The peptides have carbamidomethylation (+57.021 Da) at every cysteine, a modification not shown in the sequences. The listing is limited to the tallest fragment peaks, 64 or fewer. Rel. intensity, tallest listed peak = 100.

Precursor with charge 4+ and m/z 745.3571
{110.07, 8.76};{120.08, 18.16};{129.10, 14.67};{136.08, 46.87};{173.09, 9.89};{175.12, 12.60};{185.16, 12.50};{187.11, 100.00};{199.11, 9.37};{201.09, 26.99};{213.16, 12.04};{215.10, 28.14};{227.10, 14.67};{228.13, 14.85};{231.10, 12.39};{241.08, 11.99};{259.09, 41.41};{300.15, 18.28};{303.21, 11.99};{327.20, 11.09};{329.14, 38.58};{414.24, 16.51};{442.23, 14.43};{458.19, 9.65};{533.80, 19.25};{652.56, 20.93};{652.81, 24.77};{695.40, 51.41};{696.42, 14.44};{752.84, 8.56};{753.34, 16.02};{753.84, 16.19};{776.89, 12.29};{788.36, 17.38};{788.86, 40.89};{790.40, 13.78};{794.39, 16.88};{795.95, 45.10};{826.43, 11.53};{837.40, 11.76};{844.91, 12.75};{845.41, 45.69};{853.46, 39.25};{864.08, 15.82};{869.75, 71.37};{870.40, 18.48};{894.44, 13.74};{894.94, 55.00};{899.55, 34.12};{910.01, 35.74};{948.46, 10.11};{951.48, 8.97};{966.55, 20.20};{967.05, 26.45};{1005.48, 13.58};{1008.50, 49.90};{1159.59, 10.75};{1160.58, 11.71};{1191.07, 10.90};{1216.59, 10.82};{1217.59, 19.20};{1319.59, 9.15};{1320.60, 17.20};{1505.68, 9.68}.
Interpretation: EEIPEEELNEDVEEIDHAERELRR
Chance of being right: 90%
Modified residues: none
Molecular formula: C123H196N36O50
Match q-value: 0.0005
Observed mass: 2977.399 Da
Residues the ladder does not order: P4-E5, E6-L8, E10-D11, E13-D16, H17-R23
Peak labels: 110.07: immonium H | 175.12: y1 | 231.10: a2 | 241.08: b2-H2O | 259.09: b2 | 533.80: y8 2+ | 652.56: y21 4+ | 652.81: y21 4+ isotope | 776.89: y12 2+ | 826.43: y13 2+ | 869.75: y21 3+ | 948.46: y15 2+ | 1005.48: y16 2+ | 1191.07: y19 2+

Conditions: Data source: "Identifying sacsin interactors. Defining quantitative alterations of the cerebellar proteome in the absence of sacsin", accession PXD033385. The study's record names Homo sapiens and Mus musculus. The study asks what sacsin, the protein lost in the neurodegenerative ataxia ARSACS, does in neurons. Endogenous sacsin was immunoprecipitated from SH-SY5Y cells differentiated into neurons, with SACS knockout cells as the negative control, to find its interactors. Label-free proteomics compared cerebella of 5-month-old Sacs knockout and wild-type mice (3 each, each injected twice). Conditions of this sample: strain: C57BL/6; material: cerebellum; genotype: wild type; extract: whole tissue lysate (8 M urea); method: Orbitrap Exploris 480. Digest: trypsin. Ions fragmented via HCD.